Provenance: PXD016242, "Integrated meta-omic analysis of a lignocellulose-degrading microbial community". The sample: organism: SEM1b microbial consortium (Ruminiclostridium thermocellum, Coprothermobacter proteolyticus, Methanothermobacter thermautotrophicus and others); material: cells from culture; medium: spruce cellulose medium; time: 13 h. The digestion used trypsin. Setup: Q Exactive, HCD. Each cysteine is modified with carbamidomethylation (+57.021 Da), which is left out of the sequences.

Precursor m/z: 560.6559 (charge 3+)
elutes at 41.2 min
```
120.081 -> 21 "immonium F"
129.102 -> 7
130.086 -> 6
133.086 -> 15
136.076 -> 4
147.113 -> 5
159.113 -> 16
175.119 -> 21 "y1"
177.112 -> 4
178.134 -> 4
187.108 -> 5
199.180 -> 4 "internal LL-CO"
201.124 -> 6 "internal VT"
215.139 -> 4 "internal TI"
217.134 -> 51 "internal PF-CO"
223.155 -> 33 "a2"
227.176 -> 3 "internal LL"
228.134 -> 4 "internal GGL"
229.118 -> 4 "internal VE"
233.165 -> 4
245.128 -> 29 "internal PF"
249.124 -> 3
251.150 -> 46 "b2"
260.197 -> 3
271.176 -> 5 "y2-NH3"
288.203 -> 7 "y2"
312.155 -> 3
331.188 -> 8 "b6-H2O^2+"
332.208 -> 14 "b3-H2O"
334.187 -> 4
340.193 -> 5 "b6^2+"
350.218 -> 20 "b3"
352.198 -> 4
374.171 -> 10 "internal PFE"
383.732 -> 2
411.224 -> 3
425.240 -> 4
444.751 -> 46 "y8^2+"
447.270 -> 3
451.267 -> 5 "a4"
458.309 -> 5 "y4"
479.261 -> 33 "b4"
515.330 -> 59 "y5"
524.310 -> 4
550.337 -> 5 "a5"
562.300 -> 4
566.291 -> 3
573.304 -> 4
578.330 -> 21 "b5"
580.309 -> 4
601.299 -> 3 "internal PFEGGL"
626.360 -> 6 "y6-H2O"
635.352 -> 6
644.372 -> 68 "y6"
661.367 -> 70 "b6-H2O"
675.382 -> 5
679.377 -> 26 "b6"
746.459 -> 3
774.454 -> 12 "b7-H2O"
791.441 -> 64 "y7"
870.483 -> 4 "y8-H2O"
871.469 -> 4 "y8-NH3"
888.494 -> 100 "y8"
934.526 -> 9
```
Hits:
1. HIVEVTIPFEGGLLR (0.99)
Monoisotopic mass: 1678.9406 Da
Mass error: +3.1 ppm
Matched intensity: 85%
Bonds covered: 12 of 14
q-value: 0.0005
Taxon: Acetivibrio thermocellus
Neutral mass: 1678.946 Da
Stretches of unproven order: H1-I2, G12-L13